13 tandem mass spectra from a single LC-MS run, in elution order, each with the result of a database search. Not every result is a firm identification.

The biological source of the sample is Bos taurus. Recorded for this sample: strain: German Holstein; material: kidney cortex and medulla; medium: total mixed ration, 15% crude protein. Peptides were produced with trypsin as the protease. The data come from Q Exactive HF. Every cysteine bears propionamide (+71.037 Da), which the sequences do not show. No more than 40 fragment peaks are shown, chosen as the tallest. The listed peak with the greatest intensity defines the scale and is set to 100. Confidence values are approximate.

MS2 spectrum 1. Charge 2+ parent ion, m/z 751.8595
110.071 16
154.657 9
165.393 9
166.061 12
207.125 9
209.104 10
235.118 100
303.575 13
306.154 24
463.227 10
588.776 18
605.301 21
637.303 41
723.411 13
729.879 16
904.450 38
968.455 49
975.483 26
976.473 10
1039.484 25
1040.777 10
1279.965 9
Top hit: IDPHAPSEM(ox)LYGR isolated at M+1
Conf.: 85%
Formula: C65H100N18O21S
Organism: Bos taurus
Order taken from the database: I1-D2, P6-R13
Ion assignments:
110.071 16 immonium H
154.657 9 ?
165.393 9 ?
166.061 12 ?
207.125 9 ?
209.104 10 ?
235.118 100 ?
303.575 13 ?
306.154 24 int(PHA)
463.227 10 b4
588.776 18 y10^2+
605.301 21 y11-CH4SO^2+
637.303 41 y11^2+
723.411 13 ?
729.879 16 ?
904.450 38 y8-CH4SO
968.455 49 y8
975.483 26 y9-CH4SO
976.473 10 ?
1039.484 25 y9
1040.777 10 ?
1279.965 9 ?

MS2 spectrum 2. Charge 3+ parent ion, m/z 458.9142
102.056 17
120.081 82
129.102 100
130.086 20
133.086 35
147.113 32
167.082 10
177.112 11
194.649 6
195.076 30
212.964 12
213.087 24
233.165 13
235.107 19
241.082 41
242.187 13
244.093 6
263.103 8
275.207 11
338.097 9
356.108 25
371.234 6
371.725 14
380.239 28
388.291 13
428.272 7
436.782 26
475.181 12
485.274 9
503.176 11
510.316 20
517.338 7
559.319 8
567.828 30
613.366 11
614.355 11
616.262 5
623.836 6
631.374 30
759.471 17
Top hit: KEAEDVANEIKK isolated at M+1
Conf.: 90%
Formula: C58H100N16O22
Organism: Bos taurus
Order taken from the database: K1-A7
Ion assignments:
102.056 17 immonium E
120.081 82 ?
129.102 100 y1-H2O
130.086 20 y1-NH3
133.086 35 ?
147.113 32 y1
167.082 10 ?
177.112 11 ?
194.649 6 y3^2+
195.076 30 ?
212.964 12 ?
213.087 24 ?
233.165 13 ?
235.107 19 ?
241.082 41 ?
242.187 13 ?
244.093 6 ?
263.103 8 ?
275.207 11 y2
338.097 9 ?
356.108 25 ?
371.234 6 ?
371.725 14 ?
380.239 28 ?
388.291 13 y3
428.272 7 ?
436.782 26 ?
475.181 12 ?
485.274 9 ?
503.176 11 ?
510.316 20 ?
517.338 7 y4
559.319 8 ?
567.828 30 ?
613.366 11 y5-H2O
614.355 11 y5-NH3
616.262 5 ?
623.836 6 ?
631.374 30 y5
759.471 17 ?

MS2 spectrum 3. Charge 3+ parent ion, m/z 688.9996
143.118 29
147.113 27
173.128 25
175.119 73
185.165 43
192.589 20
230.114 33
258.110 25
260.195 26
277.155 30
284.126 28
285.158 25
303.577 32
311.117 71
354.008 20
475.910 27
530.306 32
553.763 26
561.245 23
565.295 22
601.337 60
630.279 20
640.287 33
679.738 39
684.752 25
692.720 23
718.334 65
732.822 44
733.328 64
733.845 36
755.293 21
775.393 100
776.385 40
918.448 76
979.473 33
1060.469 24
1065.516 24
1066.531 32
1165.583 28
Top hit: GLNLTTPGESDGFCANQLR isolated at M+1
Conf.: 90%
Formula: C86H138N26O31S
Organism: Bos taurus
Order taken from the database: G1-N3, L4-T6, P7-D11, G12-F13, N16-L18
Ion assignments:
143.118 29 a2
147.113 27 ?
173.128 25 ?
175.119 73 y1
185.165 43 ?
192.589 20 ?
230.114 33 ?
258.110 25 ?
260.195 26 ?
277.155 30 ?
284.126 28 int(PGE)
285.158 25 b3
303.577 32 ?
311.117 71 ?
354.008 20 ?
475.910 27 ?
530.306 32 y4
553.763 26 ?
561.245 23 ?
565.295 22 ?
601.337 60 y5
630.279 20 ?
640.287 33 ?
679.738 39 ?
684.752 25 ?
692.720 23 ?
718.334 65 ?
732.822 44 y13^2+
733.328 64 y13^2+ iso1
733.845 36 ?
755.293 21 ?
775.393 100 y6
776.385 40 ?
918.448 76 ?
979.473 33 y8
1060.469 24 ?
1065.516 24 ?
1066.531 32 ?
1165.583 28 ?

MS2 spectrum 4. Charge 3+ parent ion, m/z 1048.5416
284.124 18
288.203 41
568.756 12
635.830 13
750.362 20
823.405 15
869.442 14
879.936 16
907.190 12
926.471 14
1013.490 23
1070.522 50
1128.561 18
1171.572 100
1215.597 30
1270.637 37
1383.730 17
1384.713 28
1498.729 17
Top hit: VYAELTVSHQSPGEFLLVTGSGSELHDLR isolated at M+2
Conf.: 90%
Formula: C139H217N37O46
Organism: Bos taurus
Order taken from the database: V1-Q10, P12-E14, S23-D27, L28-R29
Ion assignments:
284.124 18 int(PGE)
288.203 41 y2
568.756 12 ?
635.830 13 y12^2+
750.362 20 ?
823.405 15 b15^2+
869.442 14 y7
879.936 16 b16^2+
907.190 12 ?
926.471 14 y8
1013.490 23 y9
1070.522 50 y10
1128.561 18 b10
1171.572 100 y11
1215.597 30 b11
1270.637 37 y12
1383.730 17 y13
1384.713 28 ?
1498.729 17 b14

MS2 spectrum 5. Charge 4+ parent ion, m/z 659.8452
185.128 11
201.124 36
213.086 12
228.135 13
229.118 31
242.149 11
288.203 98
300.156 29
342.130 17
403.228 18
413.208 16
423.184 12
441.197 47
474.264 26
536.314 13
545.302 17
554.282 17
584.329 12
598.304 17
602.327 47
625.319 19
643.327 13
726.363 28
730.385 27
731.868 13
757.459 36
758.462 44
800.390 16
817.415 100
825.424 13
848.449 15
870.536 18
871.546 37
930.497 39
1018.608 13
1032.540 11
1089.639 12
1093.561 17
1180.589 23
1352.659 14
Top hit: EETVLATVQALQTASYLSQQADLR isolated at M+1
Conf.: 98%
Formula: C113H187N31O41
Organism: Bos taurus
Order taken from the database: E1-L5, T7-Q12, T13-A14, L23-R24
Ion assignments:
185.128 11 int(LA)
201.124 36 int(TV)
213.086 12 ?
228.135 13 int(VQ)
229.118 31 int(DL)
242.149 11 int(LQ)
288.203 98 y2
300.156 29 int(ADL)
342.130 17 b3-H2O
403.228 18 y3
413.208 16 ?
423.184 12 int(TASY)
441.197 47 b4-H2O
474.264 26 y4
536.314 13 ?
545.302 17 ?
554.282 17 b5-H2O
584.329 12 ?
598.304 17 ?
602.327 47 y5
625.319 19 b6-H2O
643.327 13 b6
726.363 28 b7-H2O
730.385 27 y6
731.868 13 y13-H2O^2+
757.459 36 ?
758.462 44 ?
800.390 16 y7-NH3
817.415 100 y7
825.424 13 b8-H2O
848.449 15 ?
870.536 18 ?
871.546 37 ?
930.497 39 y8
1018.608 13 ?
1032.540 11 y19^2+
1089.639 12 ?
1093.561 17 y9
1180.589 23 y10
1352.659 14 y12

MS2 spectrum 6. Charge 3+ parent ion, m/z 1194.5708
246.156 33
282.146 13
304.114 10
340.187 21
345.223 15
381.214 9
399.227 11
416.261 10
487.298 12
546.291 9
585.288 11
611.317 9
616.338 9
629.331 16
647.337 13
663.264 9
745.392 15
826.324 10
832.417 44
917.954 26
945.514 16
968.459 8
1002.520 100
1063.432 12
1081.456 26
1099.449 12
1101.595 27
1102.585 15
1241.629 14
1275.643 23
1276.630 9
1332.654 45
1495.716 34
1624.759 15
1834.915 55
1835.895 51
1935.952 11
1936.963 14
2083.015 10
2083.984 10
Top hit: TSDLMDYSSVPTTVFTPLEYGCVGLSEEAAVAR isolated at M+2
Conf.: 99%
Formula: C156H243N37O55S2
Organism: Bos taurus
Order taken from the database: T1-D3, L4-D6, S8-V10, P11-V14, P17-L18, A32-R33
Ion assignments:
246.156 33 y2
282.146 13 ?
304.114 10 b3
340.187 21 int(PLE)
345.223 15 y3
381.214 9 ?
399.227 11 y4-NH3
416.261 10 y4
487.298 12 y5
546.291 9 int(PTTVF)
585.288 11 ?
611.317 9 ?
616.338 9 y6
629.331 16 ?
647.337 13 int(PTTVFT)
663.264 9 b6
745.392 15 y7
826.324 10 b7
832.417 44 y8
917.954 26 y17^2+
945.514 16 y9
968.459 8 ?
1002.520 100 y10
1063.432 12 ?
1081.456 26 b10-H2O
1099.449 12 b10
1101.595 27 y11
1102.585 15 ?
1241.629 14 ?
1275.643 23 y12
1276.630 9 ?
1332.654 45 y13
1495.716 34 y14
1624.759 15 y15
1834.915 55 y17
1835.895 51 ?
1935.952 11 y18
1936.963 14 y18 iso1
2083.015 10 y19
2083.984 10 ?

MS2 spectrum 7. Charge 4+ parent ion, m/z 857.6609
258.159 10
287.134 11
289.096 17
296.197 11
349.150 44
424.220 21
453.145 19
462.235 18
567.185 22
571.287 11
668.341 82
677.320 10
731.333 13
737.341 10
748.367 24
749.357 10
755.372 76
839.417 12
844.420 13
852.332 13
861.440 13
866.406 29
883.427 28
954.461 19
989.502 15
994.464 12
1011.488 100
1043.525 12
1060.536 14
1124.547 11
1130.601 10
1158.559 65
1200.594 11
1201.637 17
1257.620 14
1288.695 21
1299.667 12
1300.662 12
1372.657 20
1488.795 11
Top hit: ANYLSQALQAGTVWVNCYDVFGAQSPFGGYK isolated at M+2
Conf.: 75%
Next best: ANYLSQALQAGTVWVN(deam)CYDVFGAQSPFGGYK isolated at M+1 [25%]
Either deamidation, or the instrument picked a heavier isotope.
Organism: Bos taurus
Ion assignments (top candidate):
258.159 10 ?
287.134 11 int(SQA)
289.096 17 int(NC)
296.197 11 ?
349.150 44 b3
424.220 21 y4
453.145 19 int(CYD)
462.235 18 b4
567.185 22 int(NCYD)
571.287 11 y5
668.341 82 y6
677.320 10 b6
731.333 13 b7-NH3
737.341 10 ?
748.367 24 b7
749.357 10 ?
755.372 76 y7
839.417 12 ?
844.420 13 b8-NH3
852.332 13 ?
861.440 13 b8
866.406 29 y8-NH3
883.427 28 y8
954.461 19 y9
989.502 15 b9
994.464 12 y10-NH3
1011.488 100 y10
1043.525 12 b10-NH3
1060.536 14 b10
1124.547 11 ?
1130.601 10 ?
1158.559 65 y11
1200.594 11 b12-H2O
1201.637 17 ?
1257.620 14 y12
1288.695 21 ?
1299.667 12 b13-H2O
1300.662 12 b13-NH3
1372.657 20 y13
1488.795 11 ?

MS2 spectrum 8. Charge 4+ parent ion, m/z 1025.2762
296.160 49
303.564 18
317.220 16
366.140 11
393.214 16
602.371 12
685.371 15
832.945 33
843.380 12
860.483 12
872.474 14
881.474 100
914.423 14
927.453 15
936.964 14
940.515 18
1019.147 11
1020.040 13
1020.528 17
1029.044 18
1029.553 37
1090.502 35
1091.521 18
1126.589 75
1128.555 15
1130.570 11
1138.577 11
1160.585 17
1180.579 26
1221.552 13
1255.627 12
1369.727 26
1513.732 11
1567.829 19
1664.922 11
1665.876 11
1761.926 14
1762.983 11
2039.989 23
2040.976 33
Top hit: IVLVDDREWPMGTGGQVDAPPTPPPTPVDLDLDWVLGK isolated at M+2
Conf.: 90%
Formula: C186H287N45O57S
Organism: Bos taurus
Order taken from the database: I1-E8, P10-V17, D18-A19, P20-T22, P25-T26, P27-D33, W34-V35, L36-K38
Ion assignments:
296.160 49 int(PPT)
303.564 18 ?
317.220 16 y3
366.140 11 ?
393.214 16 int(PPTP)
602.371 12 y5
685.371 15 y12^2+
832.945 33 y15^2+
843.380 12 ?
860.483 12 ?
872.474 14 y16-H2O^2+
881.474 100 y16^2+
914.423 14 ?
927.453 15 b17^2+
936.964 14 ?
940.515 18 b8
1019.147 11 ?
1020.040 13 y19-H2O^2+
1020.528 17 parent-NH3^4+
1029.044 18 y19^2+
1029.553 37 y19^2+ iso1
1090.502 35 ?
1091.521 18 ?
1126.589 75 b9
1128.555 15 ?
1130.570 11 ?
1138.577 11 ?
1160.585 17 ?
1180.579 26 ?
1221.552 13 ?
1255.627 12 y24-NH3^2+
1369.727 26 y12
1513.732 11 ?
1567.829 19 y14
1664.922 11 y15
1665.876 11 ?
1761.926 14 y16
1762.983 11 ?
2039.989 23 b19
2040.976 33 b19 iso1

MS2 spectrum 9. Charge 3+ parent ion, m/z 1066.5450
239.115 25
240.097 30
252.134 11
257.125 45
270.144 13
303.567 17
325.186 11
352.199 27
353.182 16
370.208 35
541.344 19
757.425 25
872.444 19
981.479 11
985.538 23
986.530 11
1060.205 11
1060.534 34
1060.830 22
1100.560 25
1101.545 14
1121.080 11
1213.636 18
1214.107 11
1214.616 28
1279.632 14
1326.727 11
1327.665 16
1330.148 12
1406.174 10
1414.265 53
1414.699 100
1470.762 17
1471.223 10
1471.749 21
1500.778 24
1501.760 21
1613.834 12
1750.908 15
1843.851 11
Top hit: QQLPATMADTFLEHLCLLDIDSEPVVAR isolated at M+1
Conf.: 99%
Formula: C140H226N36O45S2
Organism: Bos taurus
Order taken from the database: P4-A5, A8-D9, T10-E13, S22-E23, P24-R28
Ion assignments:
239.115 25 b2-H2O
240.097 30 b2-NH3
252.134 11 int(PAT-H2O)
257.125 45 b2
270.144 13 int(PAT)
303.567 17 ?
325.186 11 ?
352.199 27 b3-H2O
353.182 16 b3-NH3
370.208 35 b3
541.344 19 y5
757.425 25 y7
872.444 19 y8
981.479 11 ?
985.538 23 y9
986.530 11 ?
1060.205 11 parent-H2O^3+
1060.534 34 parent-NH3^3+
1060.830 22 ?
1100.560 25 y10
1101.545 14 ?
1121.080 11 y19^2+
1213.636 18 y11
1214.107 11 y21^2+
1214.616 28 y21^2+ iso1
1279.632 14 y22^2+
1326.727 11 y12
1327.665 16 ?
1330.148 12 y23^2+
1406.174 10 ?
1414.265 53 ?
1414.699 100 ?
1470.762 17 y26^2+
1471.223 10 ?
1471.749 21 ?
1500.778 24 y13
1501.760 21 ?
1613.834 12 y14
1750.908 15 y15
1843.851 11 ?

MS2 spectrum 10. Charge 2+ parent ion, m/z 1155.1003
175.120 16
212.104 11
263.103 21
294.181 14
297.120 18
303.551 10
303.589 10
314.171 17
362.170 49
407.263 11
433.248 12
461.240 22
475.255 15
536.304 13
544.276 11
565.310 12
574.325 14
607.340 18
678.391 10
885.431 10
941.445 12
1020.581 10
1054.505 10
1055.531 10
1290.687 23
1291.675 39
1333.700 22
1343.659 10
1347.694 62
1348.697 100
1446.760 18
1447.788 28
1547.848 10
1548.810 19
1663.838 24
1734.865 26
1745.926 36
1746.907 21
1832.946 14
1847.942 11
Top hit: FDVVLADTVGPCGELLAEIFK isolated at M+2
Conf.: 99%
Formula: C106H167N23O32S
Organism: Bos taurus
Order taken from the database: F1-D2, A6-T8, P11-L16, F20-K21
Ion assignments:
175.120 16 ?
212.104 11 ?
263.103 21 b2
294.181 14 y2
297.120 18 ?
303.551 10 ?
303.589 10 ?
314.171 17 int(DVV)
362.170 49 b3
407.263 11 y3
433.248 12 ?
461.240 22 b4
475.255 15 ?
536.304 13 y4
544.276 11 ?
565.310 12 ?
574.325 14 b5
607.340 18 y5
678.391 10 ?
885.431 10 ?
941.445 12 ?
1020.581 10 ?
1054.505 10 ?
1055.531 10 ?
1290.687 23 y11
1291.675 39 ?
1333.700 22 ?
1343.659 10 ?
1347.694 62 y12
1348.697 100 y12 iso1
1446.760 18 y13
1447.788 28 ?
1547.848 10 ?
1548.810 19 ?
1663.838 24 ?
1734.865 26 ?
1745.926 36 ?
1746.907 21 ?
1832.946 14 ?
1847.942 11 ?

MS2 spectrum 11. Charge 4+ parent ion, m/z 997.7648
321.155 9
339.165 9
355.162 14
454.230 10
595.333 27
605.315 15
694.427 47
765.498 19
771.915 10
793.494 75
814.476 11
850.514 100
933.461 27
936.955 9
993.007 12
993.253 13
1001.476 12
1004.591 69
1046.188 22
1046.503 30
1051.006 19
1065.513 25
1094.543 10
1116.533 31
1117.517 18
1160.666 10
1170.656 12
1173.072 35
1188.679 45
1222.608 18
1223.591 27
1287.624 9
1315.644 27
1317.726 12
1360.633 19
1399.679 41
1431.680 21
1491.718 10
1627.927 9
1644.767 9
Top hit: RPLEVVVGPGPSPAGEVLMVEVENVAHEDFQVTEEVK isolated at M+2
Conf.: 99%
Formula: C176H281N45O58S
Organism: Bos taurus
Order taken from the database: R1-V6, P9-G10, P11-S12, P13-A14, G15-E16, V22-V25, D29-V32, T33-K37
Ion assignments:
321.155 9 ?
339.165 9 int(PGPS)
355.162 14 int(PAGE)
454.230 10 int(PAGEV)
595.333 27 ?
605.315 15 y5
694.427 47 b6
765.498 19 a7
771.915 10 b16^2+
793.494 75 b7
814.476 11 ?
850.514 100 b8
933.461 27 y25^3+
936.955 9 y16^2+
993.007 12 parent-NH3^4+
993.253 13 parent-NH3^4+ iso1
1001.476 12 y17^2+
1004.591 69 b10
1046.188 22 y29^3+
1046.503 30 ?
1051.006 19 y18^2+
1065.513 25 ?
1094.543 10 y9
1116.533 31 y19^2+
1117.517 18 ?
1160.666 10 ?
1170.656 12 b12-H2O
1173.072 35 y20^2+
1188.679 45 b12
1222.608 18 y21^2+
1223.591 27 y10
1287.624 9 ?
1315.644 27 y23^2+
1317.726 12 ?
1360.633 19 y11
1399.679 41 y25^2+
1431.680 21 y12
1491.718 10 y27^2+
1627.927 9 ?
1644.767 9 ?

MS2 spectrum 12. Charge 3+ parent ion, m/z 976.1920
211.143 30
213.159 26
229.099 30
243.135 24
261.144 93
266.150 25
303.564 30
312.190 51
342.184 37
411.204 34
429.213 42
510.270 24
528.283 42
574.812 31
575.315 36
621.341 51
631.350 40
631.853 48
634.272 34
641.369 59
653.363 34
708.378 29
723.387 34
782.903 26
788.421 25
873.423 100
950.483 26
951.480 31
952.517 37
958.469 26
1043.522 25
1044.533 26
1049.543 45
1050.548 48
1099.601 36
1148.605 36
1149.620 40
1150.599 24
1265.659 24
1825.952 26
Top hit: KMTFLPTMVVLSTMMLPLTPMLSVLE isolated at M+3
Conf.: 90%
Formula: C133H227N27O35S5
Order taken from the database: K1-L5, P6-M8, S12-L16, P17-T19, P20-V24, L25-E26
Ion assignments:
211.143 30 ?
213.159 26 ?
229.099 30 ?
243.135 24 y2-H2O
261.144 93 y2
266.150 25 ?
303.564 30 ?
312.190 51 int(LPT)
342.184 37 int(MLP)
411.204 34 ?
429.213 42 int(PTMV)
510.270 24 ?
528.283 42 int(PTMVV)
574.812 31 b10^2+
575.315 36 b10^2+ iso1
621.341 51 b5
631.350 40 b11^2+
631.853 48 b11^2+ iso1
634.272 34 ?
641.369 59 int(PTMVVL)
653.363 34 int(PLTPML)
708.378 29 ?
723.387 34 ?
782.903 26 ?
788.421 25 y7
873.423 100 ?
950.483 26 b8
951.480 31 b8 iso1
952.517 37 ?
958.469 26 ?
1043.522 25 ?
1044.533 26 ?
1049.543 45 b9
1050.548 48 b9 iso1
1099.601 36 y10
1148.605 36 b10
1149.620 40 ?
1150.599 24 ?
1265.659 24 ?
1825.952 26 ?

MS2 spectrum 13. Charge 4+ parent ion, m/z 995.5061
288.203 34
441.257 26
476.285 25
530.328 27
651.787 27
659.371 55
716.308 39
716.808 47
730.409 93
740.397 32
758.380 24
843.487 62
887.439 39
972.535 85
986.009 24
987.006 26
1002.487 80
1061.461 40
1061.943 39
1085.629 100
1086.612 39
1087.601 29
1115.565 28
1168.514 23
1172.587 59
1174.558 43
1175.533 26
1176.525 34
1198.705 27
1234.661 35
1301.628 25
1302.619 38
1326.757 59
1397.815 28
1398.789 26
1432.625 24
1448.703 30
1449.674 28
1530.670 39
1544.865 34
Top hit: MIVMASHM(ox)QEQEVGDGTNFVLVFAGALLELAEELLR isolated at M+2
Conf.: 45%
Next best: MIVM(ox)ASHMQEQEVGDGTNFVLVFAGALLELAEELLR isolated at M+2 [30%]; M(ox)IVMASHMQEQEVGDGTNFVLVFAGALLELAEELLR isolated at M+2 [15%]
The peaks do not settle the modification site.
Organism: Bos taurus
Ion assignments (top candidate):
288.203 34 y2
441.257 26 ?
476.285 25 ?
530.328 27 y4
651.787 27 b11^2+
659.371 55 y5
716.308 39 b12^2+
716.808 47 b12^2+ iso1
730.409 93 y6
740.397 32 ?
758.380 24 ?
843.487 62 y7
887.439 39 ?
972.535 85 y8
986.009 24 ?
987.006 26 ?
1002.487 80 ?
1061.461 40 b19^2+
1061.943 39 ?
1085.629 100 y9
1086.612 39 ?
1087.601 29 ?
1115.565 28 y30^3+
1168.514 23 ?
1172.587 59 ?
1174.558 43 ?
1175.533 26 ?
1176.525 34 ?
1198.705 27 y10
1234.661 35 ?
1301.628 25 ?
1302.619 38 ?
1326.757 59 y12
1397.815 28 y13
1398.789 26 ?
1432.625 24 ?
1448.703 30 ?
1449.674 28 ?
1530.670 39 b13
1544.865 34 y14